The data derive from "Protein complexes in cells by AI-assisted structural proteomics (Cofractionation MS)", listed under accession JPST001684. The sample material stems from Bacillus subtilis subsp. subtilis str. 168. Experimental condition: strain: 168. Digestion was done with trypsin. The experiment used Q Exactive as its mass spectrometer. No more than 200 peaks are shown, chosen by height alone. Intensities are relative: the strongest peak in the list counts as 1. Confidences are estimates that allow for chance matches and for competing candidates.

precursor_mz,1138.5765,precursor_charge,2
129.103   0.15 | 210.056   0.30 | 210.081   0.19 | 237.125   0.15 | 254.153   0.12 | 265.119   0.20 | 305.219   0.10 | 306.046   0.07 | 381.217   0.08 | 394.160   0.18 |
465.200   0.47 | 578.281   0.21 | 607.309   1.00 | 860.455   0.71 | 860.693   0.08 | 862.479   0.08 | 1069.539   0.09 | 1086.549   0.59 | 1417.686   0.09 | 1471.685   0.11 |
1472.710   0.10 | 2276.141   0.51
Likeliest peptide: TYEAIVKGDNVPEPGVPESFK
Conf.: very strong, 99%
Other candidates: none close
Modifications: none
Elemental formula: C103H158N24O34
Monoisotopic mass: 2275.1372 Da
Precursor mass error: +0.5 ppm
Intensity explained: 83%
Assigned peaks: 129.103 (y(1)-H2O), 237.125 (a(2)), 254.153 (int(PGV)), 265.119 (b(2)), 381.217 (y(3)), 394.160 (b(3)), 465.200 (b(4)), 578.281 (b(5)), 607.309 (y(5)), 860.455 (y(8)), 862.479 (b(8)), 1069.539 (y(10)-NH3), 1086.549 (y(10)), 1471.685 (y(14)), 2276.141 (parent)